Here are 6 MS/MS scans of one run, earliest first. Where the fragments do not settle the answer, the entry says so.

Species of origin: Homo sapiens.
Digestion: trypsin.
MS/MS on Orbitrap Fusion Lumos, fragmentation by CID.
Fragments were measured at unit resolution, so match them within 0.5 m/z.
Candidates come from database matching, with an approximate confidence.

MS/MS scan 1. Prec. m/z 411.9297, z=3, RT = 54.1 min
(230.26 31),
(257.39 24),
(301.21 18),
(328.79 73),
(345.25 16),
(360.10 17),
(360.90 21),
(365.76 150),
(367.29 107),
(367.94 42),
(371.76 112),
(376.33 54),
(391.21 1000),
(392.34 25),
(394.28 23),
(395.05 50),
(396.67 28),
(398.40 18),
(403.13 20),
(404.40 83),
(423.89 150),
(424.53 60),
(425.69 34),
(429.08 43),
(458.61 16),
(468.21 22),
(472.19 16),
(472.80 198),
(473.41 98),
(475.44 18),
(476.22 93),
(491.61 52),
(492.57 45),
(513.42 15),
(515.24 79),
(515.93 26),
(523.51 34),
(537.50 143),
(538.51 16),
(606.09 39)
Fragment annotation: no assignments
Best match: unassigned

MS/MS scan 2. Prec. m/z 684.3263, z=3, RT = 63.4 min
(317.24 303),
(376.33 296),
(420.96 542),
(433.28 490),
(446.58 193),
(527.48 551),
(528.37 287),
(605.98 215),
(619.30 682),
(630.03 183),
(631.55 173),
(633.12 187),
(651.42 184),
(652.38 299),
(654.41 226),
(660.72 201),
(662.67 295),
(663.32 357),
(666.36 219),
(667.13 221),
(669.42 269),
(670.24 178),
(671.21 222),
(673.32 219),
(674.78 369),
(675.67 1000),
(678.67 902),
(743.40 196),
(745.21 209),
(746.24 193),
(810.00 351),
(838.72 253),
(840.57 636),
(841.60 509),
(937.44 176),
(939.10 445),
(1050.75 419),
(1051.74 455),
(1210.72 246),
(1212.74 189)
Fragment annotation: y1 376.33 | y2 433.28 | y4 619.30 | b10-H2O++ 651.42 | b10++ 660.72 | b5-H2O 671.21 | p-H2O+++ 678.67 | b12++ 745.21 | b13++ 810.00 | b14++ 838.72
Best match: [TMT6plex]-TDGEGEDPEC[Carbamidomethyl]LGEGK[TMT6plex]
Confidence: medium, 65%

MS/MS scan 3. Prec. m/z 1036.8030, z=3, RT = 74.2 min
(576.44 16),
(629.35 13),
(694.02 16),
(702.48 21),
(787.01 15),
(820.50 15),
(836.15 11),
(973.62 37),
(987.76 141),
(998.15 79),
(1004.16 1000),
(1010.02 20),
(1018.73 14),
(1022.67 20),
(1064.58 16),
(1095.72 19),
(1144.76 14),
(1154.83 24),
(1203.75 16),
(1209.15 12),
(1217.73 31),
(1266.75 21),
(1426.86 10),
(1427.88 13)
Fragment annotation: no assignments
Best match: no reliable match

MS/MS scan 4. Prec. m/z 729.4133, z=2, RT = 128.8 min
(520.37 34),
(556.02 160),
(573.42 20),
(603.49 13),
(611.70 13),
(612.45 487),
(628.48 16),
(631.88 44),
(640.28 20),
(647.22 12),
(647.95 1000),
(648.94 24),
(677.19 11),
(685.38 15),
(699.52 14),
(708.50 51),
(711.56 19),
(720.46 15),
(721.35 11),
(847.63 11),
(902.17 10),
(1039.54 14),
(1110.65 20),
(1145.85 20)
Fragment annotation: no assignments
Best match: unknown

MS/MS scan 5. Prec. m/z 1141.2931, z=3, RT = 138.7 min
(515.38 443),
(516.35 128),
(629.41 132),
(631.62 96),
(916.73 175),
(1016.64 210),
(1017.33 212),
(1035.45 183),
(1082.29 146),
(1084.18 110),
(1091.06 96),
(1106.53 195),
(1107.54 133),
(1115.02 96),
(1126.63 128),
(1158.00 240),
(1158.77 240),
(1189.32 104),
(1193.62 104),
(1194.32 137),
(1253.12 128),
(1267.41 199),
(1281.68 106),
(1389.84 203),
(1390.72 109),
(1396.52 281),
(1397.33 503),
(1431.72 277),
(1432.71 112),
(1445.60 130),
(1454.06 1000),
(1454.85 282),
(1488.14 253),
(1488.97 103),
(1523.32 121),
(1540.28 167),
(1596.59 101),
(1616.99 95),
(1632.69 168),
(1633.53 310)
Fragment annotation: no assignments
Best match: none found

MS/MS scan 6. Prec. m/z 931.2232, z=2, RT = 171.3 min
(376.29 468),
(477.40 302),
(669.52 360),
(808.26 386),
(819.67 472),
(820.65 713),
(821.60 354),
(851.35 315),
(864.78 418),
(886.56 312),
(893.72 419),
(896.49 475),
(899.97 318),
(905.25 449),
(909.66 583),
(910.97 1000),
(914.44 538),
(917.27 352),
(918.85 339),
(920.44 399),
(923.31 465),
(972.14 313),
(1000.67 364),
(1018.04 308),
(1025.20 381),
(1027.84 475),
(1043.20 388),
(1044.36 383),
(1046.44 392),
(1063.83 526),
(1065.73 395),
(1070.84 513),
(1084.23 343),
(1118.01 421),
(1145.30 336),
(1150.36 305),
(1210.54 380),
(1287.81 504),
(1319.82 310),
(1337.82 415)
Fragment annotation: no assignments
Best match: unassigned